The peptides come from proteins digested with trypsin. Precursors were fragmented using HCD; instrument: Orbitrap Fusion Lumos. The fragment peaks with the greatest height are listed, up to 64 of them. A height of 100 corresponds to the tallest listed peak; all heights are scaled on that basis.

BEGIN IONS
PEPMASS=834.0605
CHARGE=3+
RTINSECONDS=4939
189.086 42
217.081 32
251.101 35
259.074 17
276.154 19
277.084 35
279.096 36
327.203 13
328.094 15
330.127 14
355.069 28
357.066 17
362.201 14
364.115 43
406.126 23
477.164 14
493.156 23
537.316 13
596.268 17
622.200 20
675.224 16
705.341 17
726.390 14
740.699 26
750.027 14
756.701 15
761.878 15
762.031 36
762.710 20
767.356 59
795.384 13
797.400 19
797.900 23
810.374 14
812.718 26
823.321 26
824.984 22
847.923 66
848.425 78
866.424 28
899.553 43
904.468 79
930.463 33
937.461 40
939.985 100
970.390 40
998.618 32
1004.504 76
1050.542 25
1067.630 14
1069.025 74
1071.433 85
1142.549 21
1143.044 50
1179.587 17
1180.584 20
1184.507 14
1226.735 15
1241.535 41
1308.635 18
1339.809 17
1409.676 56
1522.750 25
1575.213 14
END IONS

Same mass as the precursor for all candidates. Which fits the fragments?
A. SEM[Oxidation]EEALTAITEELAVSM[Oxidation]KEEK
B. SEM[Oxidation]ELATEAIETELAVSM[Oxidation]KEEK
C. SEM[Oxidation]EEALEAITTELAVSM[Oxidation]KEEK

Candidate A: SEM[Oxidation]EEALTAITEELAVSM[Oxidation]KEEK.

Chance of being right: 99%
Peak annotations: a2 (189.09), b2 (217.08), int EM[Oxidation]-18 (259.07), y2 (276.15), int EM[Oxidation] (277.08), int EEA (330.13), b3 (364.12), int EM[Oxidation]E (406.13), int M[Oxidation]EEA (477.16), b4 (493.16), b5 (622.20), b6-18 (675.22), y12^2 (705.34), y13^2 (761.88), y20^3 (762.03), y6 (767.36), y14^2 (797.40), y14^2 isotope (797.90), prec-64^3 (812.72), y15^2 (847.92), y15^2 isotope (848.43), y7 (866.42), y16^2 (904.47), y8 (937.46), y17^2 (939.99), y18^2 (1004.50), y9 (1050.54), y19^2 (1069.03), y20^2 (1142.55), y20^2 isotope (1143.04), y10 (1179.59), y10 isotope (1180.58), y11 (1308.64), y12 (1409.68), y13 (1522.75)
Likely interfering peptide: DYFGLTFC[Carbamidomethyl]DADSQK (2+, m/z 833.86): b2 (279.10), y3 (362.20), b5 (596.27), y7 (823.32), y8 (970.39), y9 (1071.43), y11 (1241.54)